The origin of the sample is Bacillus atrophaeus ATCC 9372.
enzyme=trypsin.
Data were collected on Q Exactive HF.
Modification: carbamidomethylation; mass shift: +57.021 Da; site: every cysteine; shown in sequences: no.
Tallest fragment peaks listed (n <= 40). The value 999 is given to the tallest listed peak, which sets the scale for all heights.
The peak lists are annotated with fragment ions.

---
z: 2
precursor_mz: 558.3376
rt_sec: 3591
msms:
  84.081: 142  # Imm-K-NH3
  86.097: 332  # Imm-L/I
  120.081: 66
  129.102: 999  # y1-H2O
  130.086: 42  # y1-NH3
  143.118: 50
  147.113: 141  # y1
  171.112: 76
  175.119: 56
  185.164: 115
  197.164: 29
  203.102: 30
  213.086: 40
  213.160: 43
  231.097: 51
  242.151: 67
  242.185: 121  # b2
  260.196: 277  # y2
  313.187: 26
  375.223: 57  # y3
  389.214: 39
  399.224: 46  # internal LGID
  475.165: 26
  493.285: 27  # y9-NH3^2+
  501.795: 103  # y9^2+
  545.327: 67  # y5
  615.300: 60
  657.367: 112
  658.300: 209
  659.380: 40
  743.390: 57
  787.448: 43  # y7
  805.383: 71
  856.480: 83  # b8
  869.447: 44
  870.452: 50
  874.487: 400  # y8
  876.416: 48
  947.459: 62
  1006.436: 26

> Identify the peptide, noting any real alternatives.
1) LKSELGIDIK (0.99)
Probably mixed in: VAAAFPGDVDR, charge 2, m/z 559.29; its peaks: 171.112 -> b2, 175.119 -> y1, 242.151 -> b3, 313.187 -> b4, 389.214 -> y3, 805.383 -> y7, 876.416 -> y8, 947.459 -> y9